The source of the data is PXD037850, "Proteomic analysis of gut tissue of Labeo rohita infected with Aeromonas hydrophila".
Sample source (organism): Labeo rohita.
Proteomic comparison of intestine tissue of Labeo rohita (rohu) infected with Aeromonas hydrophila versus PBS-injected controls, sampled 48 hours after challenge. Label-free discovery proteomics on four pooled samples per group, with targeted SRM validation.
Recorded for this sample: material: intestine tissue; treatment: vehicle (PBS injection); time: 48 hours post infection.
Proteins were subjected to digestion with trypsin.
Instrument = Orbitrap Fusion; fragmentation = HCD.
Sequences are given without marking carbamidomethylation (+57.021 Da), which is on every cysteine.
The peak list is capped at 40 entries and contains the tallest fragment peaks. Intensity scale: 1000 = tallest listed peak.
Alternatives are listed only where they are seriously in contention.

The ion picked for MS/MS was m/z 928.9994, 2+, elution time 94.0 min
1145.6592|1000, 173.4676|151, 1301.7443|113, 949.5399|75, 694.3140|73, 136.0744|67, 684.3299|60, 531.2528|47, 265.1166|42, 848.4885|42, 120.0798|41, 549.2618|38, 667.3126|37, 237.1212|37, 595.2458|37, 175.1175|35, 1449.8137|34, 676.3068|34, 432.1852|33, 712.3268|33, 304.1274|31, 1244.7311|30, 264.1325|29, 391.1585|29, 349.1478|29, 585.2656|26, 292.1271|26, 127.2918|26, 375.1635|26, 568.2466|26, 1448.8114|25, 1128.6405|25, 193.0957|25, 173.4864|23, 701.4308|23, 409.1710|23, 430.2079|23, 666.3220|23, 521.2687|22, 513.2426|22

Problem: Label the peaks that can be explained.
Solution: 1145.6592 (y10), 1301.7443 (y12), 949.5399 (y8), 694.3140 (b7-H2O), 136.0744 (immonium Y), 684.3299 (a7), 265.1166 (b2), 848.4885 (y7), 120.0798 (immonium F), 237.1212 (a2), 595.2458 (b6-H2O), 175.1175 (y1), 1449.8137 (y13 13C), 712.3268 (b7), 304.1274 (b3-H2O), 1244.7311 (y11), 391.1585 (b4-H2O), 349.1478 (internal FSN), 292.1271 (internal GSF), 1448.8114 (y13), 1128.6405 (y10-NH3), 701.4308 (y6), 409.1710 (b4)

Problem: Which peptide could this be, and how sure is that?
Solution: YTGSFGVPVTFSNVLLR
Confidence: near certain, 99%

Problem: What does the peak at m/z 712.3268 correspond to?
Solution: mz=712.3268; ion=b7; description=the first 7 residues (YTGSFGV), charge 1+

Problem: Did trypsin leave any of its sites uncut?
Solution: None present.

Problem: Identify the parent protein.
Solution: NADH dehydrogenase [ubiquinone] 1 beta subcomplex subunit 3 (ROHU_032486, A0A498LJ72), residues 51 to 67.

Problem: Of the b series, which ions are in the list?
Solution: b2, b4 and b7.